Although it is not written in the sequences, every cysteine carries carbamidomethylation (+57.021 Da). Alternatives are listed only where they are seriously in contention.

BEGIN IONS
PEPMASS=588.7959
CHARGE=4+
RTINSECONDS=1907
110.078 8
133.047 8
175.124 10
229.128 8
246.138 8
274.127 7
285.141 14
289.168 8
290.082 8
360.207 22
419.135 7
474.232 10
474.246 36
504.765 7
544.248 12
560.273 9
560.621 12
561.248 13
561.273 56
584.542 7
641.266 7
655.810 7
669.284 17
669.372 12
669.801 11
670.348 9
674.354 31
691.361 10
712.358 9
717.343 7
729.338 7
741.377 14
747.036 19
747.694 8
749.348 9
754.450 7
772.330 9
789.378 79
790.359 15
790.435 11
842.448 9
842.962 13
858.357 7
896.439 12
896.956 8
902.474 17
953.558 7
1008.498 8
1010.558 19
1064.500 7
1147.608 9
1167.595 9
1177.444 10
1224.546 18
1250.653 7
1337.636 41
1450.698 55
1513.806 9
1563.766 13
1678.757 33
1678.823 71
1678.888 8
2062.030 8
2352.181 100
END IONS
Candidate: LCEEHGIVRENIIDLSNANR, confident
Molecular formula: C97H162N32O34S | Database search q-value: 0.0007 | Species: Mus musculus | Residues whose order the peaks leave open: E3-H5, G6-I7, V8-N11, N17-R20
Assignments:
ion	m/z
b2	274.127
int CE	290.082
y4	474.246
y5-NH3	544.248
b14+++	560.273
y5	561.273
parent-NH3++++	584.542
y6	674.354
b12-NH3++	717.343
y19+++	747.036
y7	789.378
y15++	842.448
y8	902.474
b11	1337.636
b12	1450.698
y13	1513.806
b13	1563.766
b14	1678.823
y18-NH3	2062.030
parent	2352.181
Probably co-isolated: FHTVDEECSELSMVADKTEK [z=4] - y6 691.361, y7 790.435, b7 858.357, y9 1008.498

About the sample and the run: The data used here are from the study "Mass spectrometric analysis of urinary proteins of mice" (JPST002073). The sample was prepared from Mus musculus. The study identifies urinary proteins that rise when proximal tubular endocytic uptake via megalin is lost. Urine from conditional megalin knockout mice was compared with control mice, and urine from cilastatin-treated C57BL/6J mice with vehicle-treated mice, with four mice per group and two injections per sample. Mouse urinary proteins analysed by semiquantitative LC-MS/MS on a TripleTOF 5600. The sample: material: urine. Digested with trypsin. Analysis was carried out on TripleTOF 5600.